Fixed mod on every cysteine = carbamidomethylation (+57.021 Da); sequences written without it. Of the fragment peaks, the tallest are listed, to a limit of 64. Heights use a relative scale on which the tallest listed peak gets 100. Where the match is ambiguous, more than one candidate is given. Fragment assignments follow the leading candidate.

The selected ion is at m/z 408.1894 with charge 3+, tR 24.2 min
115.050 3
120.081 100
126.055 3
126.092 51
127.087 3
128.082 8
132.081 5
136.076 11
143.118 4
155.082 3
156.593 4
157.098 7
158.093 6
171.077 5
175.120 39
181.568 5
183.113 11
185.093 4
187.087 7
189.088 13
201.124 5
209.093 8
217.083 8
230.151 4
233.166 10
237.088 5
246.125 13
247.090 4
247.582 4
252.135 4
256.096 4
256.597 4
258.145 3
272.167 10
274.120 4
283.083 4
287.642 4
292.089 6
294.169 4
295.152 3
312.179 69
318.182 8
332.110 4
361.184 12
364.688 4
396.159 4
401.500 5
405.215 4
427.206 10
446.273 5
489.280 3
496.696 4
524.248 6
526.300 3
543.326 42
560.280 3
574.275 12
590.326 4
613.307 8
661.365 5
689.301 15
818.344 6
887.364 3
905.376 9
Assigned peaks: y(1) +R (175.120), y(2) +H (312.179), y(2) 2+ (156.593), y(3) +D (427.206), y(4) +F (574.275), y(4) 2+ (287.642), y(5) +D (689.301), y(6) +E (818.344), y(7) +S (905.376), b(2) +FK(+42.01) (318.182), b(3) +S (405.215), y(1)-NH3 (158.093), y(2)-H2O (294.169), y(2)-NH3 (295.152), y(7)-H2O (887.364), internal-SE-CO (189.088), internal-SE (217.083), internal-K(+42.01)S-CO (230.151), internal-K(+42.01)S (258.145), internal-SED (332.110), imm. F (120.081), imm. K(ac)-NH3 (126.092), imm. K(ac) (143.118)
Peptide call: FK(+42.01)SEDFDHR - 0.98
Monoisotopic mass: 1221.5415 Da; Precursor error: +4.0 ppm; Intensity explained: 59%; Bonds covered: 7 of 8; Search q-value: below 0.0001; Protein: Uncharacterized protein YJR142W (YJR142W, P47173); Position in protein: 95-103; Organism: Saccharomyces cerevisiae; Measured neutral mass: 1221.546 Da; Stretches of unproven order: F1-K2

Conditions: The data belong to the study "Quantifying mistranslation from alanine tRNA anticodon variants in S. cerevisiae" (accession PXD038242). The sample was taken from Saccharomyces cerevisiae. Sample conditions: material: cells; medium: medium lacking leucine and uracil. The digest was prepared with trypsin. Fragment spectra were generated by HCD and measured on Orbitrap Eclipse.